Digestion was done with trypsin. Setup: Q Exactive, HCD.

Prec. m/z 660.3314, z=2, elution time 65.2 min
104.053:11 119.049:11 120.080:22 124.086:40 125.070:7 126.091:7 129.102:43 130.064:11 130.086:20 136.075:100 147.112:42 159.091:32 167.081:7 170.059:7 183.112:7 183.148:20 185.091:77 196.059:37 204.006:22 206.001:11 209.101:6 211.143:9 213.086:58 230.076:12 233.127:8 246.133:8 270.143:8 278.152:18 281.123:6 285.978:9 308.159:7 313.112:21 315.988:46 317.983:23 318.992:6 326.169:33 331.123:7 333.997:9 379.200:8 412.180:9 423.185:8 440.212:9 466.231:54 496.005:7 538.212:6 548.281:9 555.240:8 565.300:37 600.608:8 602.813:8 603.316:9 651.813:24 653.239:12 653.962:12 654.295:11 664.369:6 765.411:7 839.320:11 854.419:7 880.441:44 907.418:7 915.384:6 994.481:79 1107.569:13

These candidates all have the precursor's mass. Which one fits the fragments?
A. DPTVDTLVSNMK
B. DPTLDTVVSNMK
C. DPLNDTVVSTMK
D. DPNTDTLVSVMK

(C)

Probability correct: 0.99
Explained peaks:
y9 994.481
a2 185.091
b2 213.086
y4 466.231
y8 880.441
y1-H2O 129.102
y1 147.112
y5 565.300
b3 326.169
precursor-NH3 2+ 651.813
internal-NDT-H2O 313.112
internal-PL-CO 183.148
y1-NH3 130.086
y2 278.152
y10 1107.569
internal-ND 230.076
imm M 104.053
b4 440.212
y11 2+ 13C 603.316
internal-PL 211.143
b4-NH3 423.185
y3 379.200
y11 2+ 602.813
b5 555.240
b3-H2O 308.159
y7 765.411
b8 854.419
internal-NDT 331.123
y6 664.369
b5-NH3 538.212